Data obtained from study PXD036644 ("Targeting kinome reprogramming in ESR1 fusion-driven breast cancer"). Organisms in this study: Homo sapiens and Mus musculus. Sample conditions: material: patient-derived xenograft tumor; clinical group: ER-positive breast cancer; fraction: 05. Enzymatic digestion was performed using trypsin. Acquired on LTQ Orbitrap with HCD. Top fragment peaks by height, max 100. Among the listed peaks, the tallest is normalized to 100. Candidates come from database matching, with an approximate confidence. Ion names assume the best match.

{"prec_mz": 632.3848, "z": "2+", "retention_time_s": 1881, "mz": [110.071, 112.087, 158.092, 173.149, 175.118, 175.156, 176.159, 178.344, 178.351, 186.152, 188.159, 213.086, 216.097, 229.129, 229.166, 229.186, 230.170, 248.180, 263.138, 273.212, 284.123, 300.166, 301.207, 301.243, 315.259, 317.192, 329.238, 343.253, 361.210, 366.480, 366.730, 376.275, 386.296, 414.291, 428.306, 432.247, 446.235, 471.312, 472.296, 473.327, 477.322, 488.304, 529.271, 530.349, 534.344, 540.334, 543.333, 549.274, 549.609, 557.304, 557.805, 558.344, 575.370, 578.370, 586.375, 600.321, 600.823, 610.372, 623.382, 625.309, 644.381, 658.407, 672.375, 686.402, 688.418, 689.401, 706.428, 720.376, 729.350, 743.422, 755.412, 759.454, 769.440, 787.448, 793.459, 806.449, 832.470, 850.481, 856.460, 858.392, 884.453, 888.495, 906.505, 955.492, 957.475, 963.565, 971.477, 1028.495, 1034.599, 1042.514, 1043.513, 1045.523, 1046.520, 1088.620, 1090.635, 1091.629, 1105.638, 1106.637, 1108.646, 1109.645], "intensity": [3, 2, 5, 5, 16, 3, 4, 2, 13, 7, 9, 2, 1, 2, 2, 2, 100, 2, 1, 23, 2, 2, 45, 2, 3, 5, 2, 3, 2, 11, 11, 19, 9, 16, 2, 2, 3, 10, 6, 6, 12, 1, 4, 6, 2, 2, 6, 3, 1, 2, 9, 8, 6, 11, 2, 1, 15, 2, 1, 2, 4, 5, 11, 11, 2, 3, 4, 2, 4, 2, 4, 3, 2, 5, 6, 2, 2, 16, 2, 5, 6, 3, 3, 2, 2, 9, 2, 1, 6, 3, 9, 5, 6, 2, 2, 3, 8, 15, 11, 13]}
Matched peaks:
  376.28 y1 +K(+229.16)
  477.32 y2 +T
  578.37 y3 +T
  706.43 y4 +Q
  793.46 y5 +S
  850.48 y6 +G
  963.57 y7 +I
  301.21 b1 +(+229.16)-A
  414.29 b2 +I
  471.31 b3 +G
  558.34 b4 +S
  686.40 b5 +Q
  787.45 b6 +T
  888.50 b7 +T
  688.42 y4-18
  689.40 y4-17
  832.47 y6-18
  540.33 b4-18
  769.44 b6-18
  273.21 a1
  386.30 a2
  530.35 a4
  658.41 a5
  759.45 a6
  623.38 prec-18^2
  230.17 cleaved tag
Ranking:
* (+229.16)-AIGSQTTK(+229.16) 99%
Error: -3.9 ppm
Share of listed intensity explained: 50%
Backbone bonds with an ion: 7 of 7
From protein: PEST proteolytic signal-containing nuclear protein (PCNP, Q8WW12)
Position in protein: 74-81
Measured neutral mass: 1262.755 Da
Specificity: one end was not made by the enzyme